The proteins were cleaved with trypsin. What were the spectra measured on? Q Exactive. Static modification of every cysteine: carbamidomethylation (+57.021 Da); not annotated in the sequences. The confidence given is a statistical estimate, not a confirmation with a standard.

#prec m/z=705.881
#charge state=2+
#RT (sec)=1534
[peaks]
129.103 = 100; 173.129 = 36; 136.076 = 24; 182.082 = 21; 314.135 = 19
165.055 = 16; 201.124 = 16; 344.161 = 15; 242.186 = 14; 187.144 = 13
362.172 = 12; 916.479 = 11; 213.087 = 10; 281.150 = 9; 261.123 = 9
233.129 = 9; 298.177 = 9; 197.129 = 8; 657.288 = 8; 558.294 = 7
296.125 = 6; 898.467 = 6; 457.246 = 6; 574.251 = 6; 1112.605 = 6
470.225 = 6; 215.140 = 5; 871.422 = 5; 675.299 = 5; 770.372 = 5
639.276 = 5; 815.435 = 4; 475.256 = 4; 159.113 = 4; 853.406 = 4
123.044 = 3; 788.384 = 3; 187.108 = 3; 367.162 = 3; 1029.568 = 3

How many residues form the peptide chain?
12 residues in total.

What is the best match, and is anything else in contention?
LKPDTPYTITVY [99%]

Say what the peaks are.
136.08 (Y immonium), 182.08 (y1), 314.14 (int PDT), 344.16 (int TPY-H2O), 242.19 (b2), 362.17 (int TPY), 916.48 (b8), 281.15 (y2), 296.13 (int PDT-H2O), 898.47 (b8-H2O), 574.25 (int PDTPY), 1112.61 (b10-H2O), 675.30 (int PDTPYT), 815.44 (b7), 475.26 (int PYTI), 1029.57 (b9)

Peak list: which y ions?
y1 and y2.

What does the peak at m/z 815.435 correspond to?
The m/z 815.435 peak is b7, meaning the first 7 residues (LKPDTPY), charge 1+.

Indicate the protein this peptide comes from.
Collagen alpha-1(XII) chain (Col12a1, Q60847), residues 1815 to 1826.